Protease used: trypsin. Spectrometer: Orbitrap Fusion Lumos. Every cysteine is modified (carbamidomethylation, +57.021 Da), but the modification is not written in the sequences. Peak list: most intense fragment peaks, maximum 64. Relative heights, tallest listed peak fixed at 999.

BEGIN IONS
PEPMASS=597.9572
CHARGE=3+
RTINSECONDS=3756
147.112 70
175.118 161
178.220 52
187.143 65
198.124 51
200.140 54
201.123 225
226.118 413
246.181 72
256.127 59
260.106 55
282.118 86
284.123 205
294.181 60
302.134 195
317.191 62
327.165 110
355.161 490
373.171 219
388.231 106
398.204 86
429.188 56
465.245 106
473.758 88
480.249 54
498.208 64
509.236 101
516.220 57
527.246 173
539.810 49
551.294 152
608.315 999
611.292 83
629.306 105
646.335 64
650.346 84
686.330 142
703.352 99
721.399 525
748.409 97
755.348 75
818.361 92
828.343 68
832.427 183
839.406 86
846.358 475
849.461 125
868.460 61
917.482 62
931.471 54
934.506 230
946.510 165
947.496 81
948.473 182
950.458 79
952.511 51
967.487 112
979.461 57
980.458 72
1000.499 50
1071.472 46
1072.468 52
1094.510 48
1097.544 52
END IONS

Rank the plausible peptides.
GSHFSLGCPQLGYAAAR (prob. 99%)

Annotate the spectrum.
- 175.118: y1
- 198.124: int(PQ-CO)
- 201.123: int(SL)
- 226.118: int(PQ)
- 282.118: b3
- 317.191: y3
- 388.231: y4
- 429.188: b4
- 465.245: y9-NH3++
- 473.758: y9++
- 498.208: b5-H2O
- 516.220: b5
- 551.294: y5
- 608.315: y6
- 611.292: b6-H2O
- 629.306: b6
- 686.330: b7
- 721.399: y7
- 818.361: a8
- 828.343: b8-H2O
- 832.427: y8-NH3
- 846.358: b8
- 849.461: y8
- 946.510: y9
- 1071.472: b10
- 1072.468: b10 13C